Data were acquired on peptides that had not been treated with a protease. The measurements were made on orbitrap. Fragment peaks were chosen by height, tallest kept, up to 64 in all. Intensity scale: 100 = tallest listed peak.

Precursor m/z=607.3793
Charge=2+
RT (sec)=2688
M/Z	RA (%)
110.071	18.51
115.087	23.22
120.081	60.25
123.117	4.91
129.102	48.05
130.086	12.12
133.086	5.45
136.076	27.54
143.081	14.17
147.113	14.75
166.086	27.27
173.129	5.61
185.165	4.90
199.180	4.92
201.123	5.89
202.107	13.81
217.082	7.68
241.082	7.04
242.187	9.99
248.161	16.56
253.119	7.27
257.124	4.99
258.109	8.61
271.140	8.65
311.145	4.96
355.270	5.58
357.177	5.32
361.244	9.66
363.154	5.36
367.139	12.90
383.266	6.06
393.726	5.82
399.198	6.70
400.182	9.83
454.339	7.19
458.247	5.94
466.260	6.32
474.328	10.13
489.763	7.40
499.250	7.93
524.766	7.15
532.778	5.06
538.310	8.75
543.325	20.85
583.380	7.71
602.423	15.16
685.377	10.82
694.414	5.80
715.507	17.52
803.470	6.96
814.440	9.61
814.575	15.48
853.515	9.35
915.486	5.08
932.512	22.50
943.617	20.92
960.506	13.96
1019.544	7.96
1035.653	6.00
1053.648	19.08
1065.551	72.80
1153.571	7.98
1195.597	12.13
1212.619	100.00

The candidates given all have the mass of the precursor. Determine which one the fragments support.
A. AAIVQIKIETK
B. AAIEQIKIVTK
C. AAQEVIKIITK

Answer: C (AAQEVIKIITK).

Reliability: very strong
Identified fragments: y1-H2O = 129.102; a2 = 115.087; y8 = 943.617; y6 = 715.507; y2 = 248.161; y7 = 814.575; y5 = 602.423; y1 = 147.113; b2 = 143.081; y1-NH3 = 130.086; y4 = 474.328; b4 = 400.182; y3 = 361.244; b8 = 853.515; b3 = 271.140; b5 = 499.250; VIKI internal = 454.339; IKI internal = 355.270; QEV internal = 357.177